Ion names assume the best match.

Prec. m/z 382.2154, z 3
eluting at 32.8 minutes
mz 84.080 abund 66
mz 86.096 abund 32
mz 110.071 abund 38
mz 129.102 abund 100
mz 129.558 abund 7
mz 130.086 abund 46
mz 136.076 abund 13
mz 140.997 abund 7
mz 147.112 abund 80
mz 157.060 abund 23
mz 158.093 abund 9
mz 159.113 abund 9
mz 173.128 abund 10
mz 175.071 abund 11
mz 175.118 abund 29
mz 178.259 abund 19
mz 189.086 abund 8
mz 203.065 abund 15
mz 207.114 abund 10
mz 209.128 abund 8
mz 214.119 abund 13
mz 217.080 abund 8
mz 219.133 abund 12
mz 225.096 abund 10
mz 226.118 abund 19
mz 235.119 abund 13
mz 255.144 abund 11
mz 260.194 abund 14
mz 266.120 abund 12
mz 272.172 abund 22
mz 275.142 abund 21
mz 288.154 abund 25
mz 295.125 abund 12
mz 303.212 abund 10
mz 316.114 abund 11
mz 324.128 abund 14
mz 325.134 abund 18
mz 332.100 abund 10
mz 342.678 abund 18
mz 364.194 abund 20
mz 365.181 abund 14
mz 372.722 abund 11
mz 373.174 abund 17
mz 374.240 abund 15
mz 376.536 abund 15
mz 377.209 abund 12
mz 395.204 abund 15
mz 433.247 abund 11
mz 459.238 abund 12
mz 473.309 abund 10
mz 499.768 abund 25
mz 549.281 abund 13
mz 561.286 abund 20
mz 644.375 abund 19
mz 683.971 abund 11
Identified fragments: y1-H2O 129.102, y1 147.112, imm(K-NH3) 84.080, y1-NH3 130.086, imm(L/I) 86.096, b9^2 499.768, y6 644.375, b3 373.174, y3 374.240, prec-NH3^3 376.536, y2 260.194, y4 473.309
Candidate: KEDKGNVNLK
Estimated probability: 99%
Alternative assignments: -
Theoretical neutral mass: 1143.6248 Da
Matched intensity: 42%
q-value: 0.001
Residues whose order the peaks leave open: K1-D3, G5-N6

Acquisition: Conditions of this sample: organism: Saccharomyces cerevisiae. Digestion: trypsin. Fragmentation was carried out by HCD.